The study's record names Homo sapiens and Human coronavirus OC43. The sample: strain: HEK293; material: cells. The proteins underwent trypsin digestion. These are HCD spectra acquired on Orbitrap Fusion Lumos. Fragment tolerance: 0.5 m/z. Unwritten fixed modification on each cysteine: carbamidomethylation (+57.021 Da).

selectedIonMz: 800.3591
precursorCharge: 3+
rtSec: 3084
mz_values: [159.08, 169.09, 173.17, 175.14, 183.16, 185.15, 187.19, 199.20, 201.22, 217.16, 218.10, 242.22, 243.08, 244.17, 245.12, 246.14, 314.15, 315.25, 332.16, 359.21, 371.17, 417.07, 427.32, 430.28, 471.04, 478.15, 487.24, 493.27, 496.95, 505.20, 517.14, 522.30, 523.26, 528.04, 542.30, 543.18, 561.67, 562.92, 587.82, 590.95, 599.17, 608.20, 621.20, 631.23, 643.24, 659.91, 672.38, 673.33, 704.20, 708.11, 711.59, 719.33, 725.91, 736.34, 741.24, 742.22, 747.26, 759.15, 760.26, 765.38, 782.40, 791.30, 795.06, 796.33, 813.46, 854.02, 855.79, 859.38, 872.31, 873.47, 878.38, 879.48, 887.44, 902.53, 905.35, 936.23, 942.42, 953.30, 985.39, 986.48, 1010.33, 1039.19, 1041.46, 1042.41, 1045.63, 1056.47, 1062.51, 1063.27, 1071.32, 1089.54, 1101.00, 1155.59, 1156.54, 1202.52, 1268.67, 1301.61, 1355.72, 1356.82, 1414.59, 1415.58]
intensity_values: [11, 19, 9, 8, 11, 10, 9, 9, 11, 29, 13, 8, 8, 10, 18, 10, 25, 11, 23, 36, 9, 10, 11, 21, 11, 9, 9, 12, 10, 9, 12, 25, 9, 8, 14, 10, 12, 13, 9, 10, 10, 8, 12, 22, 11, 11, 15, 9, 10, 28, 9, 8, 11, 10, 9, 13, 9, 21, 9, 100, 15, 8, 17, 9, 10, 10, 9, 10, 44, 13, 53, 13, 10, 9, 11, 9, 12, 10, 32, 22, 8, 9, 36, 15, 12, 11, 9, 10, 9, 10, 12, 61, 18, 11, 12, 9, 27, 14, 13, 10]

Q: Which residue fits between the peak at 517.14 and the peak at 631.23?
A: Spacing 114.09 -> asparagine (N), residue mass 114.04.

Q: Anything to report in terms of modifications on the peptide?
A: Yes, the peptide is modified: oxidation on M2.

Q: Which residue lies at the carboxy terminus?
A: That is lysine (K).

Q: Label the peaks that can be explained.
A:
* 517.14 = y5
* 631.23 = y6 +N
* 759.15 = y7 +Q
* 872.31 = y8 +L
* 985.39 = y9 +I
* 493.27 = y9++
* 1056.47 = y10 +A
* 471.04 = b7++
* 672.38 = b10++ +CLE
* 741.24 = y7-H2O
* 742.22 = y7-NH3
* 708.11 = b5-H2O or b11++
* 760.26 = y7 13C
* 873.47 = y8 13C
* 986.48 = y9 13C

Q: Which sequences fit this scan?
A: DM[Oxidation]HYYQSCLEAILQNSPDAK
Probability correct: 99%
Also possible: none found

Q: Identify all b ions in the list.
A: b7 and b10.